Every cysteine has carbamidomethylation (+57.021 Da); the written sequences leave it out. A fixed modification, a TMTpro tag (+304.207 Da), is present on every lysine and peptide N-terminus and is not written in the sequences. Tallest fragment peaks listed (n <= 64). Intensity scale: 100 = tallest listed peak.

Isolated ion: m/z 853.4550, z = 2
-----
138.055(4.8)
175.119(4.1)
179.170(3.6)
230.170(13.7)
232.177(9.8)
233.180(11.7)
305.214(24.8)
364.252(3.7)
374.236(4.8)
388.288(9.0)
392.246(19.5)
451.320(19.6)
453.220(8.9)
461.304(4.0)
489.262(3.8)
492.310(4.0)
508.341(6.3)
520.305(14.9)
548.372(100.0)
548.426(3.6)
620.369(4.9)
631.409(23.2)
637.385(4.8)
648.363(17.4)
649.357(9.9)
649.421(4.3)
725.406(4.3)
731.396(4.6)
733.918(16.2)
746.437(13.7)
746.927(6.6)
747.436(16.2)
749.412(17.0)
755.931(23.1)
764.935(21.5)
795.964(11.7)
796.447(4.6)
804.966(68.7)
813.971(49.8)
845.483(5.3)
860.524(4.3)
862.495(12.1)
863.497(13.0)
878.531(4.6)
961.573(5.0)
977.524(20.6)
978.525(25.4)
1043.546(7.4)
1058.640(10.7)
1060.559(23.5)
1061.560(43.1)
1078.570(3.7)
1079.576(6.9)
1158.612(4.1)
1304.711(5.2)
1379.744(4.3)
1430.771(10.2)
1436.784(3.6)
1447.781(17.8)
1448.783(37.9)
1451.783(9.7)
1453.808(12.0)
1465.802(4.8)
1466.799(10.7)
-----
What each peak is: 305.214 (tag ion) | 364.252 (a1) | 392.246 (b1) | 451.320 (y1) | 492.310 (a2) | 520.305 (b2) | 548.372 (y2) | 620.369 (a3) | 631.409 (y3-98) | 648.363 (b3) | 731.396 (b4-18) | 746.437 (y4-98) | 749.412 (b4) | 862.495 (b5) | 863.497 (b5 iso1) | 977.524 (b6) | 978.525 (b6 iso1) | 1060.559 (b7-98)
Proposed sequence: SQQTLDT[Phospho]PK
Est. probability: 0.99
Could also be: none in contention
PTMs: phosphorylation on T7
Precursor error: +0.6 ppm
Share of listed intensity explained: 40%
Backbone bonds with an ion: 8 of 8
Protein match: Ubiquitin-associated protein 2 (UBAP2, Q5T6F2)
Taxon: Homo sapiens

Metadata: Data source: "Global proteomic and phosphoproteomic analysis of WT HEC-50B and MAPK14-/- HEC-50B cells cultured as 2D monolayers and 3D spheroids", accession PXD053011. Derived from Homo sapiens. Experimental condition: strain: HEC-50B; material: cells; time: 12 days culture; extract: phosphopeptides (Fe-NTA enrichment); mixed conditions: wild type and MAPK14 knockout, 2D monolayer and 3D spheroid; fraction: 1. For digestion, trypsin was used. Mass spectrometer Orbitrap Exploris 480, fragmentation HCD.